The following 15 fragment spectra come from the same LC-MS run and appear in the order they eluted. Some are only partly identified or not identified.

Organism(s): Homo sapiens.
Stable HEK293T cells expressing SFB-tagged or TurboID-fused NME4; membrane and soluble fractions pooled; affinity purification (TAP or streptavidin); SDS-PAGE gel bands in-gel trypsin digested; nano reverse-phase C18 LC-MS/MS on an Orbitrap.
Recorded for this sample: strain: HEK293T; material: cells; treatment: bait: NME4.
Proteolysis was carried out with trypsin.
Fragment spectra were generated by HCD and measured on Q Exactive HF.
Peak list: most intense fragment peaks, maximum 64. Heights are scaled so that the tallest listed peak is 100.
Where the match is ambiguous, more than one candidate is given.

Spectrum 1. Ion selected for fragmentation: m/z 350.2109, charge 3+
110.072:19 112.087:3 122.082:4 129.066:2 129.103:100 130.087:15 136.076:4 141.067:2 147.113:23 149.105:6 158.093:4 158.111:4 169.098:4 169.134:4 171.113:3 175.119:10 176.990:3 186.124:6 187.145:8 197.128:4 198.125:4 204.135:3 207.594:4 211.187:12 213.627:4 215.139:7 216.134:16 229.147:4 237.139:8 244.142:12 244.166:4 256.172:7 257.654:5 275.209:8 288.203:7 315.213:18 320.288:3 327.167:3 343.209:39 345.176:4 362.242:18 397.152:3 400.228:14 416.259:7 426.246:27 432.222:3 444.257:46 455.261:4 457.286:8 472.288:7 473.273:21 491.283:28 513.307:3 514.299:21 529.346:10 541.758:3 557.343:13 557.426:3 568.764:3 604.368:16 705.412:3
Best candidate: RSVTLESKK at M+1
ID confidence: high, 99%
Molecular formula: C44H82N14O15; Intensity explained: 70%; Backbone bonds with an ion: 7 of 8; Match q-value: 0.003; Protein match: Small ribosomal subunit protein uS9m (MRPS9, P82933); Species: Homo sapiens; Stretches of unproven order: R1-S2
Fragment ions: immonium R-NH3 (112.09), y1-H2O (129.10), y1-NH3 (130.09), y1 (147.11), TL-CO internal (187.15), TL-H2O internal (197.13), SK-H2O internal (198.13), b4-H2O++ (213.63), TL internal (215.14), SK internal (216.13), y4-H2O++ (237.14), b2 (244.14), y2 (275.21), a3 (315.21), ESK-H2O internal (327.17), b3 (343.21), ESK internal (345.18), y3 (362.24), a4 (416.26), b4-H2O (426.25), b4 (444.26), y4-H2O (473.27), y4 (491.28), a5 (529.35), b5 (557.34), y5 (604.37), y6 (705.41)

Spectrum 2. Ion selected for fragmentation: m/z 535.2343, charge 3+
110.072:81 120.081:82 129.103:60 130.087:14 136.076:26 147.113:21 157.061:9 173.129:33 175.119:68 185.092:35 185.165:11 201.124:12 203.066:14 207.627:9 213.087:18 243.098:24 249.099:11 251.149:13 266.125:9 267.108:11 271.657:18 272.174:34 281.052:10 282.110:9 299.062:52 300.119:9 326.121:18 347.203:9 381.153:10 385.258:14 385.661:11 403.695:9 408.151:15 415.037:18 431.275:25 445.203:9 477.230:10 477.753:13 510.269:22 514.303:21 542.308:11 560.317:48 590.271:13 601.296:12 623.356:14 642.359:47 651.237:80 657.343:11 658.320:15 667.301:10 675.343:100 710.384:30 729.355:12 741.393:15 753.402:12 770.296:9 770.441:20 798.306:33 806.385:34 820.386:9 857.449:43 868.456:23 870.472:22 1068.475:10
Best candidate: [Delta:H(2)C(2)]-DEHQDFMDEQKR
ID confidence: fairly high, 85%
Lower-ranked matches: anything else [very low, 15%]
Intensity explained: 49%; Backbone bonds with an ion: 9 of 11; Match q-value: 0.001; Protein match: Small ribosomal subunit protein mS33 (MRPS33, Q9Y291); Species: Homo sapiens; Stretches of unproven order: D1-E2, Q10-K11
Fragment ions: immonium H (110.07), immonium F (120.08), y1 (175.12), y3-NH3++ (207.63), a2 (243.10), EH-H2O internal (249.10), HQ internal (266.13), EH internal (267.11), y4-H2O++ (271.66), b5++ (326.12), HQD internal (381.15), y6++ (403.70), b3 (408.15), y3 (431.28), y10+++ (445.20), y7++ (477.23), y4-H2O (542.31), y4 (560.32), b5 (651.24), y5-NH3 (658.32), y10++ (667.30), y5 (675.34), b6 (798.31), y6 (806.39), y8 (1068.48)

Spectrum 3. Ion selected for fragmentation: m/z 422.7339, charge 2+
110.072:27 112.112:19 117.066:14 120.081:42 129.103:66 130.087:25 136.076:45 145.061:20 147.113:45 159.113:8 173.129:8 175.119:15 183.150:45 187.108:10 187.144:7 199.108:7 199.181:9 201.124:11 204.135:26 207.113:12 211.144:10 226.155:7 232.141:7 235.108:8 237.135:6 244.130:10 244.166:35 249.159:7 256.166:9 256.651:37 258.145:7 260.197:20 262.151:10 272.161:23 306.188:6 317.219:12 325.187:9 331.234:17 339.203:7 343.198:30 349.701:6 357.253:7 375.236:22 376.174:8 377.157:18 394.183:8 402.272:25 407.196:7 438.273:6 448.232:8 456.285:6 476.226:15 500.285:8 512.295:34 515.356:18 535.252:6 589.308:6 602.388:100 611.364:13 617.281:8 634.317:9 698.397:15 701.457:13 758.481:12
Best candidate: unidentified

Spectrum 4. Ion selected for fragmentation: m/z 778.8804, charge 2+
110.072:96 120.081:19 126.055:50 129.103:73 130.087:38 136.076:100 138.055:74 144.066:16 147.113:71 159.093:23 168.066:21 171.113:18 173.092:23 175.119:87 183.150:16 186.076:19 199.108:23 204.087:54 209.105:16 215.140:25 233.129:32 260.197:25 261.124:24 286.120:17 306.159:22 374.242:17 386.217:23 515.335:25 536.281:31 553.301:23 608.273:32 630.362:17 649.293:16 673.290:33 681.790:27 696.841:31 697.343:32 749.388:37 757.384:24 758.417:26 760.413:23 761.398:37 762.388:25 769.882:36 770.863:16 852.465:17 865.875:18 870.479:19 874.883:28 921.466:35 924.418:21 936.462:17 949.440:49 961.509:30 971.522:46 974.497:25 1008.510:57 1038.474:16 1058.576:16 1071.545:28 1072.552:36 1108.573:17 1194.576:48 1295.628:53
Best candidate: [Delta:H(2)C(2)]-MGAYHTIELEPNR
ID confidence: low, 45%
Lower-ranked matches: anything else [low, 55%]
Fragment ions: immonium H (110.07), immonium Y (136.08), y1 (175.12), b3 (286.12), y3 (386.22), y6 (757.38), parent-H2O++ (769.88), y7-H2O (852.47), y7 (870.48), y8 (971.52), y9 (1108.57)

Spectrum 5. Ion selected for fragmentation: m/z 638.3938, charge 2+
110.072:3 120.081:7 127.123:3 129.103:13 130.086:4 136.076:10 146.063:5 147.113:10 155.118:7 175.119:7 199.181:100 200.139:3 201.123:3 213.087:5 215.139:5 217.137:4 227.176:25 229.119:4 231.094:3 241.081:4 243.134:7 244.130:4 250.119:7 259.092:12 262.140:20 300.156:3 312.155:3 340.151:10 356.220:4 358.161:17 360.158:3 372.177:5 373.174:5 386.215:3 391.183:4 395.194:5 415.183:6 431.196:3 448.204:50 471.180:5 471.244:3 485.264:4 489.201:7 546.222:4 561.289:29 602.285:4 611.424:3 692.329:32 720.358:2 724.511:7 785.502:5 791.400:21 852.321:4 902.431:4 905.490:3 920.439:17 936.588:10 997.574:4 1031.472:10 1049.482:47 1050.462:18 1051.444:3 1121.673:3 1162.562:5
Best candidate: none found

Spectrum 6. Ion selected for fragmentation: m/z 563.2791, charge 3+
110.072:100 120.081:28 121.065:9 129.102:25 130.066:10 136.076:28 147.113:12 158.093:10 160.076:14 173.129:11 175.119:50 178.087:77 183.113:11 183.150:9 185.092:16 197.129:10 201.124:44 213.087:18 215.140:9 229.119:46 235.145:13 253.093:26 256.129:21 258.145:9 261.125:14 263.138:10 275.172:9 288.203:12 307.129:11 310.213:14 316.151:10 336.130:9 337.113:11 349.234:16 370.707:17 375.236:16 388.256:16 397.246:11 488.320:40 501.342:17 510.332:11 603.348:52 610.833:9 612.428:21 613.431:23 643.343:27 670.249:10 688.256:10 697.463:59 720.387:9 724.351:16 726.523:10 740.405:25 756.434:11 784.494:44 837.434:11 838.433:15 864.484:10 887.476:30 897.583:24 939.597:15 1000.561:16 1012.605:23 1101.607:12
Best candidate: [Acetyl]-YEDHTIFHDISLR
ID confidence: fairly high, 90%
Molecular formula: C76H110N20O24; Intensity explained: 54%; Backbone bonds with an ion: 9 of 12; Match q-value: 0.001; Protein match: Small ribosomal subunit protein uS5m (MRPS5, P82675); Species: Homo sapiens; Stretches of unproven order: Y1-H4
Fragment ions: immonium H (110.07), immonium F (120.08), immonium Y (136.08), y1-NH3 (158.09), IS-CO internal (173.13), y1 (175.12), a1 (178.09), IS-H2O internal (183.11), TI-H2O internal (197.13), IS internal (201.12), TI internal (215.14), DI internal (229.12), DH internal (253.09), y2 (288.20), a2 (307.13), DIS internal (316.15), y6++ (370.71), y3 (375.24), y4 (488.32), y5 (603.35), y10-H2O++ (610.83), b5-H2O (670.25), b5 (688.26), y6 (740.41), y7 (887.48), y8 (1000.56), y9 (1101.61)

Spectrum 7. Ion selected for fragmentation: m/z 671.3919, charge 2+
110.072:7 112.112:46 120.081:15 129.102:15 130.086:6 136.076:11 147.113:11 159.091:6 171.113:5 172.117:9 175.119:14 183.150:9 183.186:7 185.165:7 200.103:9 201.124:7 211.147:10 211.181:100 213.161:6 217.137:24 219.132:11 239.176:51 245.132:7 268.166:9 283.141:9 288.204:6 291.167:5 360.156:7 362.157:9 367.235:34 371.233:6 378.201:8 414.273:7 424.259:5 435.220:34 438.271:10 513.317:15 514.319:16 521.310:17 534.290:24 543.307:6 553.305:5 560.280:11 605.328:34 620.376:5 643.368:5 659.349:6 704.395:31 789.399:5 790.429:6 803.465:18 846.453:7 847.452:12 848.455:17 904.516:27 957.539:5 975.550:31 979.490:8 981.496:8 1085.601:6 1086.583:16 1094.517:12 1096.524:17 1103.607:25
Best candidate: [Delta:H(2)C(2)]-VLQATVVAVGSGSK
ID confidence: medium, 70%
Lower-ranked matches: anything else [very low, 30%]
Fragment ions: y1-H2O (129.10), y1-NH3 (130.09), y1 (147.11), VA internal (171.11), QA internal (200.10), TV internal (201.12), a2 (211.18), b2 (239.18), y3 (291.17), b3 (367.24), ATVV internal (371.23), y4 (378.20), y5 (435.22), b4 (438.27), b5-H2O (521.31), y6 (534.29), y12-H2O++ (543.31), y7 (605.33), b6-H2O (620.38), y8 (704.40), y9 (803.47), y10 (904.52), y11-H2O (957.54), y11 (975.55), y12-H2O (1085.60), y12-NH3 (1086.58), y12 (1103.61)

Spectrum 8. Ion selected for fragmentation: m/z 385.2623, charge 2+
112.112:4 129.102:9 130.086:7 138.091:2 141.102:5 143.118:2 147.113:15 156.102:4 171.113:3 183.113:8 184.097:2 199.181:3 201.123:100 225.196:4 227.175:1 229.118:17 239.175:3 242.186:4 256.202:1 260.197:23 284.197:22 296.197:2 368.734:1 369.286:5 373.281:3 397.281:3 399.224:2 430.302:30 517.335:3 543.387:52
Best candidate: [Delta:H(2)C(2)]-IIALSVK
ID confidence: low, 40%
Lower-ranked matches: anything else [low, 60%]
Fragment ions: a1 (112.11), y1-H2O (129.10), y1-NH3 (130.09), y1 (147.11), a2 (225.20), y5 (517.34)

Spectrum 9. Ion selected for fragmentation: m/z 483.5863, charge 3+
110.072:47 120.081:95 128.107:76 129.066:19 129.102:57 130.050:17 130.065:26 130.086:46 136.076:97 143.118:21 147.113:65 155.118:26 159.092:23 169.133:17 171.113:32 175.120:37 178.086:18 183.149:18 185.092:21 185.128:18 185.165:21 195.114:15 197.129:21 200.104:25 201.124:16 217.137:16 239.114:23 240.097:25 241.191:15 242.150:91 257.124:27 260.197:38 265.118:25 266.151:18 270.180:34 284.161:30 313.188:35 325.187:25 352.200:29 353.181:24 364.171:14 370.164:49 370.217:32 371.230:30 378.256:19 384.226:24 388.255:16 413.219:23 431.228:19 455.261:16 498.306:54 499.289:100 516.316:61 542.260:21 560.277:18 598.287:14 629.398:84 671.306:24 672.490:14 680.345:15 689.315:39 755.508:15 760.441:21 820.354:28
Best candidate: [Delta:H(2)C(2)]-EKFEEMIQQIK
ID confidence: fairly high, 90%
Intensity explained: 43%; Backbone bonds with an ion: 9 of 10; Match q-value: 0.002; Protein match: T-complex protein 1 subunit epsilon (CCT5, P48643); Species: Homo sapiens; Stretches of unproven order: E1-K2
Fragment ions: immonium F (120.08), y1-H2O (129.10), y1-NH3 (130.09), y1 (147.11), y2 (260.20), b2-H2O (266.15), b2 (284.16), y3-NH3 (371.23), y3 (388.26), b3-H2O (413.22), b3 (431.23), y4-H2O (498.31), y4-NH3 (499.29), y4 (516.32), b4-H2O (542.26), b4 (560.28), y5 (629.40), b5-H2O (671.31), b5 (689.32), y6 (760.44), b6 (820.35)

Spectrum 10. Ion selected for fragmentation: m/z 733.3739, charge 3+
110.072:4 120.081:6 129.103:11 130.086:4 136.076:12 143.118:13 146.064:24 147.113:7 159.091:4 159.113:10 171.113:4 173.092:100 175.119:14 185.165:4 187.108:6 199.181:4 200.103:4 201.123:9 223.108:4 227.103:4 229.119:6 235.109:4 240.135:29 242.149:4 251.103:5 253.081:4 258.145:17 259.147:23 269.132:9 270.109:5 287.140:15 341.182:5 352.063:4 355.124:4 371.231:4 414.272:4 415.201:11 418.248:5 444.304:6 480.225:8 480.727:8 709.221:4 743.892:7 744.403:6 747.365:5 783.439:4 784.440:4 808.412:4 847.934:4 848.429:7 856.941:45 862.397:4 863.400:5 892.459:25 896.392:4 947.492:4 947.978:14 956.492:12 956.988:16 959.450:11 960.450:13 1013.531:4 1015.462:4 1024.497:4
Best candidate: [Delta:H(2)C(2)]-M[Oxidation]LQAPESVLAEHYQDLRR
ID confidence: very low, 35%
Lower-ranked matches: anything else [medium, 65%]
Fragment ions: immonium H (110.07), immonium Y (136.08), a1 (146.06), y1 (175.12), a2 (259.15), b2-H2O (269.13), b2 (287.14), SVLA internal (371.23), b3 (415.20), y3 (444.30), y12++ (743.89), b13-H2O++ (747.37), y13++ (808.41), y14-H2O++ (847.93), y14-NH3++ (848.43), y14++ (856.94), y15++ (892.46), y16-H2O++ (947.49), y16-NH3++ (947.98), y16++ (956.49), y16++ isotope (956.99)

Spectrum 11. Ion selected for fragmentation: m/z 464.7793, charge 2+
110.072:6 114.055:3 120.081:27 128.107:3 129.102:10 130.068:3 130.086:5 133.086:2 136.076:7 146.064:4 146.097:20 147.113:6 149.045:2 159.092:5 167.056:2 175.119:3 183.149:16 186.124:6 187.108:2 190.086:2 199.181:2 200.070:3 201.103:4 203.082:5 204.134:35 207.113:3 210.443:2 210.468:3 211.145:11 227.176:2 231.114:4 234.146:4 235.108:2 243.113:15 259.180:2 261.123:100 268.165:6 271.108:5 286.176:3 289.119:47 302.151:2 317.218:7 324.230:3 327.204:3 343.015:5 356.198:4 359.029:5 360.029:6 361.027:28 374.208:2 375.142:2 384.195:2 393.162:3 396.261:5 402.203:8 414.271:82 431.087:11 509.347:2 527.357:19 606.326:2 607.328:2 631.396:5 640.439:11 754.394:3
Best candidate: [Delta:H(2)C(2)]-DFLIPIGK
ID confidence: fairly high, 85%
Lower-ranked matches: anything else [very low, 15%]
Intensity explained: 69%; Backbone bonds with an ion: 6 of 7; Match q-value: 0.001; Protein match: Pyruvate dehydrogenase E1 component subunit beta, mitochondrial (PDHB, P11177); Species: Homo sapiens; Stretches of unproven order: D1-F2
Fragment ions: a1 (114.06), immonium F (120.08), y1-H2O (129.10), y1-NH3 (130.09), y1 (147.11), IP-CO internal (183.15), y2-H2O (186.12), y2-NH3 (187.11), LI-CO internal (199.18), y2 (204.13), IP internal (211.15), LI internal (227.18), a2 (261.12), PIG internal (268.17), b2-H2O (271.11), b2 (289.12), y3 (317.22), LIP internal (324.23), a3 (374.21), b3-H2O (384.20), y4-H2O (396.26), b3 (402.20), y4 (414.27), y5 (527.36), y6 (640.44)

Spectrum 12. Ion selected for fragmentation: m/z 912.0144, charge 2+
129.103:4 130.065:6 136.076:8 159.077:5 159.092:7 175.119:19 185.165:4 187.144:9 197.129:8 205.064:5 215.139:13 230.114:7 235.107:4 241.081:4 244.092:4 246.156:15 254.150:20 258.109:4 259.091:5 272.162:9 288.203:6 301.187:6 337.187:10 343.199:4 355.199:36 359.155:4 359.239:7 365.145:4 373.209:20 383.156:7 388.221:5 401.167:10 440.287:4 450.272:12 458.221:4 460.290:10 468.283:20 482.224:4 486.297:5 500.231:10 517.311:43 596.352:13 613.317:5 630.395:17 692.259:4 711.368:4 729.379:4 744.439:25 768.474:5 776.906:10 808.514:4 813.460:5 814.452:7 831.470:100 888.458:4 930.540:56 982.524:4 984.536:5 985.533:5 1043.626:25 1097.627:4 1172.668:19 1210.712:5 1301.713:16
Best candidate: [Acetyl]-ETQVILLDTPGIISPGK
ID confidence: low, 40%
Lower-ranked matches: anything else [low, 60%]
Fragment ions: y1-H2O (129.10), y3 (301.19), b3-H2O (383.16), y4 (388.22), b3 (401.17), b4-H2O (482.22), b4 (500.23), b5 (613.32), y8 (768.47), y10 (984.54), y10 isotope (985.53), y11 (1097.63), y12 (1210.71)

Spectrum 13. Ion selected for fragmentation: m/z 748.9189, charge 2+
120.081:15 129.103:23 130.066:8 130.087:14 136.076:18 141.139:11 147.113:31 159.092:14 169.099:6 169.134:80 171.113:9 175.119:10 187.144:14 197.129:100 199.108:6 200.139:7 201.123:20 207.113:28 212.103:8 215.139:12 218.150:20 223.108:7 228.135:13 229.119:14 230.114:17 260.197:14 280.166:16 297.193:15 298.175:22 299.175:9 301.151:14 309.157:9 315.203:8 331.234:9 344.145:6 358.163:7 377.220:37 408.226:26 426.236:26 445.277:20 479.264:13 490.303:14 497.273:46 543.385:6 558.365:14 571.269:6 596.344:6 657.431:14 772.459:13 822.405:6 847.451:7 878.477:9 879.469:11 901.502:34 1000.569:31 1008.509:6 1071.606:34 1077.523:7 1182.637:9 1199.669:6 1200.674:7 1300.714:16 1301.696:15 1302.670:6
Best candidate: [Delta:H(2)C(2)]-VATQAVEDVLNIAK
ID confidence: fairly high, 85%
Lower-ranked matches: anything else [very low, 15%]
Intensity explained: 70%; Backbone bonds with an ion: 12 of 13; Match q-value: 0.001; Protein match: NAD kinase 2, mitochondrial (NADK2, Q4G0N4); Species: Homo sapiens; Stretches of unproven order: V1-A2
Fragment ions: y1-H2O (129.10), y1-NH3 (130.09), y1 (147.11), a2 (169.13), AV internal (171.11), b2 (197.13), y2-H2O (200.14), y2-NH3 (201.12), TQ-H2O internal (212.10), y2 (218.15), LN internal (228.14), VE internal (229.12), TQ internal (230.11), b3-H2O (280.17), b3 (298.18), QAV internal (299.18), ATQ internal (301.15), y3 (331.23), VED internal (344.15), b4-H2O (408.23), b4 (426.24), y4 (445.28), b5-H2O (479.26), b5 (497.27), y5 (558.37), b6 (596.34), y6 (657.43), y7 (772.46), b8-H2O (822.41), y8 (901.50), y9 (1000.57), y10 (1071.61), y11-NH3 (1182.64), y11 (1199.67), y11 isotope (1200.67), y12 (1300.71)

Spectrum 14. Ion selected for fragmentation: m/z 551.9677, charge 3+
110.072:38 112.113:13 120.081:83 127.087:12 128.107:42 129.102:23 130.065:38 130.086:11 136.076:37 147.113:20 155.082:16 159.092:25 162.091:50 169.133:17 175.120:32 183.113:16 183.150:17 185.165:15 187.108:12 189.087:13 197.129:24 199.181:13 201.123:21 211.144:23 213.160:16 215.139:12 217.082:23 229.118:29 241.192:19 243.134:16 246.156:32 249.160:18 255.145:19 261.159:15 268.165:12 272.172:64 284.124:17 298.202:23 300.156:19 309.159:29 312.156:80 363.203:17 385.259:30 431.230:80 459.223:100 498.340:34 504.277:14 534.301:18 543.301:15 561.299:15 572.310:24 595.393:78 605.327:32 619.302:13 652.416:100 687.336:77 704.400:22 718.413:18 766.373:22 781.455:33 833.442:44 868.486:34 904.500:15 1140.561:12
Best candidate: [Delta:H(2)C(2)]-IGDFIDVSEGPLIPR
ID confidence: fairly high, 90%
Intensity explained: 61%; Backbone bonds with an ion: 13 of 14; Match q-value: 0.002; Protein match: Large ribosomal subunit protein mL39 (MRPL39, Q9NYK5); Species: Homo sapiens; Stretches of unproven order: I1-G2
Fragment ions: a1 (112.11), immonium F (120.08), GP-CO internal (127.09), GP internal (155.08), a2 (169.13), y1 (175.12), PL-CO internal (183.15), VS internal (187.11), SE-CO internal (189.09), b2 (197.13), ID-CO internal (201.12), PL internal (211.14), SE internal (217.08), ID internal (229.12), y2-NH3 (255.15), FI internal (261.16), GPL internal (268.17), y2 (272.17), EGP internal (284.12), y5++ (298.20), b3 (312.16), y3 (385.26), a4 (431.23), b4 (459.22), y4 (498.34), b5 (572.31), y5 (595.39), y6 (652.42), b6 (687.34), y7 (781.46), y8 (868.49)

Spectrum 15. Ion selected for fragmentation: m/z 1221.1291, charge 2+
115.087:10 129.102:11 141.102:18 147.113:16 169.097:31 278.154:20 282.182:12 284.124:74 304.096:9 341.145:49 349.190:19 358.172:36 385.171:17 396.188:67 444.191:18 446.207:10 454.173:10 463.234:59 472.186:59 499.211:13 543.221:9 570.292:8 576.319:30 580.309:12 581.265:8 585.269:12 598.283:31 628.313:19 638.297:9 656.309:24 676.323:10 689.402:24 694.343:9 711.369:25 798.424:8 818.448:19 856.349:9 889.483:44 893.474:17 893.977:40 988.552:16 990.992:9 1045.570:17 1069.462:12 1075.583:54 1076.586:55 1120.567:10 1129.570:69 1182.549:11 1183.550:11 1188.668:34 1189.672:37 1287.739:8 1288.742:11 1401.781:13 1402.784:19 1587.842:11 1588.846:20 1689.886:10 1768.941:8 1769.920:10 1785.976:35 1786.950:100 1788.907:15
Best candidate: LAPAN[Deamidated]GMPTGENVISVAELINAMK
ID confidence: medium, 75%
Lower-ranked matches: LAPANGMPTGEN[Deamidated]VISVAELINAMK [very low, 15%]
The fragments leave the site open.
Protein match: Mitochondrial proton/calcium exchanger protein (LETM1, O95202); Species: Homo sapiens
Fragment ions for the leading candidate: y1-H2O (129.10), y1 (147.11), y2 (278.15), b3 (282.18), PAN[Deamidated] internal (284.12), N[Deamidated]GM internal (304.10), PAN[Deamidated]G internal (341.15), y3 (349.19), PTGE internal (385.17), y4-NH3 (446.21), y4 (463.23), PAN[Deamidated]GM internal (472.19), y5 (576.32), PTGENV internal (598.28), a7 (628.31), b7-H2O (638.30), b7 (656.31), y6 (689.40), y7 (818.45), y8 (889.48), y17++ (893.47), y9 (988.55), y10 (1075.58), y10 isotope (1076.59), y11 (1188.67), y11 isotope (1189.67), y12 (1287.74), y12 isotope (1288.74), y13 (1401.78), y13 isotope (1402.78), y15 (1587.84), y15 isotope (1588.85)